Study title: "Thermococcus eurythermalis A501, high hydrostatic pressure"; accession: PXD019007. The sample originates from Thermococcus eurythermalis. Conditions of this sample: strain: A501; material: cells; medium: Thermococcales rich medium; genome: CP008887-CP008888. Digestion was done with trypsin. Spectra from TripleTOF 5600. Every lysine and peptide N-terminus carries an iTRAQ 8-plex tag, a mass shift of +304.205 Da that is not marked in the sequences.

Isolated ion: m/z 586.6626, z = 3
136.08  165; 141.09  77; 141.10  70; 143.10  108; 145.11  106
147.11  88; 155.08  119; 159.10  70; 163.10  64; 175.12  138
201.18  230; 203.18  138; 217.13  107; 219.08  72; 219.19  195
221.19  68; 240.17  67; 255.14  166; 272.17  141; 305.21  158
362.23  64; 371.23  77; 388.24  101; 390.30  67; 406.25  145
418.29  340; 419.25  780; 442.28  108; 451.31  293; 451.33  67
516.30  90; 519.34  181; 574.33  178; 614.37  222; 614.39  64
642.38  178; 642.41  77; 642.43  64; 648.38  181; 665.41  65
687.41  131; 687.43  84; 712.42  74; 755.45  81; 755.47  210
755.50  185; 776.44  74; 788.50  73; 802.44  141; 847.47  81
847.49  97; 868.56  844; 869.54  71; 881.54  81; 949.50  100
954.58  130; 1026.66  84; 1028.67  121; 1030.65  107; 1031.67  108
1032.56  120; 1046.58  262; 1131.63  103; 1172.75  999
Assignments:
| m/z | ion |
|---|---|
| 175.12 | y1 |
| 305.21 | intact tag |
| 419.25 | b1 |
| 516.30 | b2 |
| 574.33 | y5 |
| 687.41 | y6 |
| 712.42 | b4 |
| 802.44 | y7 |
| 949.50 | y8 |
Assignment: NPPVPFDLGTLQR (confident)
Error: -6.8 ppm; Matched intensity: 18%; Backbone bonds with an ion: 8 of 12; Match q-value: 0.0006; Residues whose order the peaks leave open: P3-V4, G9-Q12